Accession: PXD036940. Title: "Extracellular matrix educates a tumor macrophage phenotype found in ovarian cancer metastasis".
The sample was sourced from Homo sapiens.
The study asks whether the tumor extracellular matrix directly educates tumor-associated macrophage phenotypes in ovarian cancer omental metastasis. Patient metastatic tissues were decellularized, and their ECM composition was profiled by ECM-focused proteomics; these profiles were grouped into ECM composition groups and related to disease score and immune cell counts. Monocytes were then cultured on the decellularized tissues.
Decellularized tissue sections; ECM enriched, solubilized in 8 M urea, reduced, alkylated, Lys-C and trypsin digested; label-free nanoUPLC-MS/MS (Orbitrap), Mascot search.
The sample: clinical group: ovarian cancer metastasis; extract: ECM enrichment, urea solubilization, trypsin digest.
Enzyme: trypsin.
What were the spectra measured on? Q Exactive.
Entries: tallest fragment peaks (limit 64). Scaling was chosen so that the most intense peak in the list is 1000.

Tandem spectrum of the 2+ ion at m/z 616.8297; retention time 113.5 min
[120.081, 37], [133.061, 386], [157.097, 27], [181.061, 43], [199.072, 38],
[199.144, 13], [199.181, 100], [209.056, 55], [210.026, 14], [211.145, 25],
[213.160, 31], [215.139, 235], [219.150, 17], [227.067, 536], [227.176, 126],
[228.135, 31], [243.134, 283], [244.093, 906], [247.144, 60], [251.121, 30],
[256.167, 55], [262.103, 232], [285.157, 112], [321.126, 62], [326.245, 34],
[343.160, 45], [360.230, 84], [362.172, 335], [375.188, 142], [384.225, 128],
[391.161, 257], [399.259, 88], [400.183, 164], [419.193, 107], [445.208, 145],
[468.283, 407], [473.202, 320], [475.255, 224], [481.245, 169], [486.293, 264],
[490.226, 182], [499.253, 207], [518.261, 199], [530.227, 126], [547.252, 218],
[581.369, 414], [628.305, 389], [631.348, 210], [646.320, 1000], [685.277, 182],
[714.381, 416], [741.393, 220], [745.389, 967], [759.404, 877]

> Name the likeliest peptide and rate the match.
VGVQDFVLLEN (0.99)

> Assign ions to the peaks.
b6 (646.320) | b7 (745.389) | y2-H2O (244.093) | b6-H2O (628.305) | y1 (133.061) | DFV internal (362.172) | QDF internal (391.161) | y2 (262.103) | DFVL internal (475.255) | b5 (499.253) | b5-H2O (481.245) | GVQD internal (400.183) | y3 (375.188) | b4 (384.225) | GVQ internal (285.157) | FVL internal (360.230) | b3 (256.167) | VQD internal (343.160) | imm. F (120.081) | VLL internal (326.245) | b2 (157.097)

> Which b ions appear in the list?
b2, b3, b4, b5, b6 and b7.

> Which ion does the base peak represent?
m/z 646.320 is b6: the first 6 residues (VGVQDF), charge 1+.

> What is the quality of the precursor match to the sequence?
Error 0.0 ppm vs. calculated m/z 616.8297.